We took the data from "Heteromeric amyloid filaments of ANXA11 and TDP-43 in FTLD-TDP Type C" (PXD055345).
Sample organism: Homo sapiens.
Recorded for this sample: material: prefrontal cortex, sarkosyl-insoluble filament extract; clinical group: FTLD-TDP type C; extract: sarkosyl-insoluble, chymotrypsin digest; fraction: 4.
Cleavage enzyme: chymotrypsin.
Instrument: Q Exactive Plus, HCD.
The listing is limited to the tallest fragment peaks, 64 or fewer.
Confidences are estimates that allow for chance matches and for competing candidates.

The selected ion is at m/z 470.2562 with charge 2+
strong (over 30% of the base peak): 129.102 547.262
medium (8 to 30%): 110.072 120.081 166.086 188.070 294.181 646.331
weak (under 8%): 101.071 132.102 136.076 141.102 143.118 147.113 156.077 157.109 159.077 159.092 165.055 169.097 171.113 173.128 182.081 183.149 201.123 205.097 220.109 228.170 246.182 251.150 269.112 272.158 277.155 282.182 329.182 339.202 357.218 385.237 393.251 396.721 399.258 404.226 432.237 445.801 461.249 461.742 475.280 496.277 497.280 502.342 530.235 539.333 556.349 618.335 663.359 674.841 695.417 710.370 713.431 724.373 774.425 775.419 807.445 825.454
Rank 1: RAFGDVKF (99%)
Mods: none | Elemental formula: C44H66N12O11 | Monoisotopic mass: 938.4974 Da | Backbone bonds with an ion: 4 of 7 | Protein: [Pyruvate dehydrogenase [acetyl-transferring]]-phosphatase 1, mitochondrial (PDP1, Q9P0J1) | Protein positions: 351-358 | Precursor neutral mass: 938.498 Da
Fragment assignments: y1 = 166.086 | y2 = 294.181 | y3 = 393.251 | b4 = 432.237 | b5 = 547.262 | b6 = 646.331 | b7 = 774.425 | y2-NH3 = 277.155 | b5-NH3 = 530.235 | a6 = 618.335 | p-H2O^2+ = 461.249 | p-NH3^2+ = 461.742 | int(FG) = 205.097 | int(VK) = 228.170 | imm. F = 120.081